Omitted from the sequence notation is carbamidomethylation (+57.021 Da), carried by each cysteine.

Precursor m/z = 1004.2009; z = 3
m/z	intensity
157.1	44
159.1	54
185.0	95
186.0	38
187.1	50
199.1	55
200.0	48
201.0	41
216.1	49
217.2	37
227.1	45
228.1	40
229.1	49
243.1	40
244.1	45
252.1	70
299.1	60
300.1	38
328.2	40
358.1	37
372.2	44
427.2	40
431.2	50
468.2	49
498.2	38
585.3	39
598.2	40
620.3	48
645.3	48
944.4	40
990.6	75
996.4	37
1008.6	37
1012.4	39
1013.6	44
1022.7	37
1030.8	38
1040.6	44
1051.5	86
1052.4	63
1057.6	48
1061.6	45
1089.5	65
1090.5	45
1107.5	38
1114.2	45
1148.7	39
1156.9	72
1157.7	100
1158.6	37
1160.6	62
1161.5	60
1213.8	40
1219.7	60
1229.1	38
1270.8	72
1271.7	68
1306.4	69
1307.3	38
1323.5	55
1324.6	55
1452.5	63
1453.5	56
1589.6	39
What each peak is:
y3 +FVR(+10)	431.2
y5 +VD	645.3
y9	1089.5
y10 +A	1160.6
y11 +Y	1323.5
y12 +E	1452.5
y18 2+	1057.6
y20 2+ +AQ	1156.9
y21 2+ +I	1213.8
y22 2+ +N	1270.8
y23 2+ +A	1306.4
b6	585.3
b10	996.4
b19 2+	1012.4
a2	157.1
a3	244.1
y1 or b2	185.0
y9 13C	1090.5
y11 13C	1324.6
y12 13C	1453.5
Assignment: LASQANIAQVLAELK(+8)EYATEVDVDFVR(+10)
Estimated confidence: 0.99
Alternative assignments: none close
Modified residues: a heavy SILAC label on K15 and a heavy SILAC label on R27; Chemical formula: C121[13C]12H214N28[15N]6O44; Monoisotopic mass: 3009.5778 Da; Precursor mass error: +1.0 ppm

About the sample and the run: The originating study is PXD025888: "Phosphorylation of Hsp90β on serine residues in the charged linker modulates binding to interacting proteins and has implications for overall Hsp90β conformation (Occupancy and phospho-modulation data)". Species sampled: Homo sapiens. Source instrument: Orbitrap Fusion. The fragment scans are low resolution (about ±0.5 m/z).